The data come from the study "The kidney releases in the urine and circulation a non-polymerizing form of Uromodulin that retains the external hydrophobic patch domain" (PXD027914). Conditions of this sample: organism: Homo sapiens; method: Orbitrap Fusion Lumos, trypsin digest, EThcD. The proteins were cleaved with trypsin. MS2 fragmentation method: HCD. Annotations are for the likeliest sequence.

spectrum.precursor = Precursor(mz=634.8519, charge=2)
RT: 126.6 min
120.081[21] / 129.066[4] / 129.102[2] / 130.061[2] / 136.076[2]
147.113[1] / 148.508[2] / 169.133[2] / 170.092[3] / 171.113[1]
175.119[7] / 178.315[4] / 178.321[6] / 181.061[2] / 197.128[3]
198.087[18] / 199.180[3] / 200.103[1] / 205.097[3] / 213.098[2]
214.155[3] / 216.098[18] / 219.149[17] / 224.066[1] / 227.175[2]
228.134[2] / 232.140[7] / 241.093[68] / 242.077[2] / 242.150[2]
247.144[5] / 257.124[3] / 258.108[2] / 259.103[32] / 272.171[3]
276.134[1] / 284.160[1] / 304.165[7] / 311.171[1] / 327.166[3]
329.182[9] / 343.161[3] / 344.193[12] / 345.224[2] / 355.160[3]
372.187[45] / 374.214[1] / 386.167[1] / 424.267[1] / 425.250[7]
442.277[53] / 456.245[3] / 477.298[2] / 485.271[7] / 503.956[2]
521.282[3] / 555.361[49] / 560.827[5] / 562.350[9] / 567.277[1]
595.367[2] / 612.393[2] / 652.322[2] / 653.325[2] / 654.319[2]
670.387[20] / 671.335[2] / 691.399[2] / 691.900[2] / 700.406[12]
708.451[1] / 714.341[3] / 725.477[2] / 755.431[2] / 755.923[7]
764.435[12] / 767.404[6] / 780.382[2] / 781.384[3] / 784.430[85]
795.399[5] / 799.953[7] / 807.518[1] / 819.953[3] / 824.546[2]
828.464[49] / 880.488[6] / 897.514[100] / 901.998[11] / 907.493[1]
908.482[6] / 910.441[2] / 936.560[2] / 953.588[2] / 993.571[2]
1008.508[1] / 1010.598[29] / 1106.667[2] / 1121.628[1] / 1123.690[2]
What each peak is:
| m/z | ion |
|---|---|
| 897.514 | y8 |
| 784.430 | y7 |
| 241.093 | b2-H2O |
| 442.277 | y4 |
| 555.361 | y5 |
| 372.187 | b3 |
| 259.103 | b2 |
| 1010.598 | y9 |
| 670.387 | y6 |
| 344.193 | a3 |
| 232.140 | y2 |
| 425.250 | y4-NH3 |
| 485.271 | b4 |
| 175.119 | y1 |
| 767.404 | y7-NH3 |
| 880.488 | y8-NH3 |
| 560.827 | y10-H2O²⁺ |
| 343.161 | internal IND |
| 456.245 | internal IIND |
| 199.180 | internal II-CO |
| 355.160 | b3-NH3 |
| 714.341 | b6 |
| 214.155 | internal QI-CO |
| 228.134 | internal IN |
| 345.224 | y3 |
| 242.077 | b2-NH3 |
| 993.571 | y9-NH3 |
| 227.175 | internal II |
| 242.150 | internal QI |
| 1121.628 | y10-NH3 |
| 171.113 | internal LG |
| 424.267 | y4-H2O |
Proposed peptide: (+43.01)-SQIINDLPLGR
Estimated probability: 90%
Mods: carbamylation on the N-terminus | Elemental formula: C54H93N17O18 | Calculated mass: 1267.6884 Da | Bond coverage: 9 of 10 | Observed mass: 1267.689 Da | Order taken from the database: S1-Q2